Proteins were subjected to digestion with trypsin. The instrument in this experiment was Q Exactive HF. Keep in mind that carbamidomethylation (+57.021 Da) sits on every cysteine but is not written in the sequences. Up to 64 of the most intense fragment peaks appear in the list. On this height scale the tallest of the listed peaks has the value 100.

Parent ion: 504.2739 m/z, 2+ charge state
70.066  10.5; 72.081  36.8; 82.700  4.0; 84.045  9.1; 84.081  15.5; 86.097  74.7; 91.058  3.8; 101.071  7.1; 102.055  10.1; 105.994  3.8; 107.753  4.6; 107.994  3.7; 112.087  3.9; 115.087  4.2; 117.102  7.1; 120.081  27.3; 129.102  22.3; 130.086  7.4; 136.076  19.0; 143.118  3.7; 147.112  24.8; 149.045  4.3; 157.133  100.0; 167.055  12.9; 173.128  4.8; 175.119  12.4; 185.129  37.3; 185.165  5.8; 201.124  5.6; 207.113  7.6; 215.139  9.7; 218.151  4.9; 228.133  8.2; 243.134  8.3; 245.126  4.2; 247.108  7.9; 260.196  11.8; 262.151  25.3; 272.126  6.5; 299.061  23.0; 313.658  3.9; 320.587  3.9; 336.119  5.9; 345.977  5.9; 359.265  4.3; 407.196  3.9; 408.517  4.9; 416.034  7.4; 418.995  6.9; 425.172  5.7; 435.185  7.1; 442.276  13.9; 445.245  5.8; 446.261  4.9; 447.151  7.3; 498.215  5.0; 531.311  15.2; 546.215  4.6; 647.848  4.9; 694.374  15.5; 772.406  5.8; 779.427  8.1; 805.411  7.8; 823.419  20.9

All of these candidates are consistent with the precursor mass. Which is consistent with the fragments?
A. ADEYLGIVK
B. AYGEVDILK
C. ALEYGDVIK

C, that is, ALEYGDVIK.

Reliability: almost certain
Assignments: 72.081 (immonium V), 84.045 (immonium E-H2O), 84.081 (immonium K-NH3), 86.097 (immonium L/I), 102.055 (immonium E), 129.102 (y1-H2O), 130.086 (y1-NH3), 136.076 (immonium Y), 147.112 (y1), 157.133 (a2), 185.129 (b2), 215.139 (int. LE-CO), 243.134 (int. LE), 260.196 (y2), 272.126 (int. GDV), 336.119 (int. YGD), 359.265 (y3), 435.185 (int. YGDV), 531.311 (y5), 694.374 (y6), 805.411 (y7-H2O), 823.419 (y7)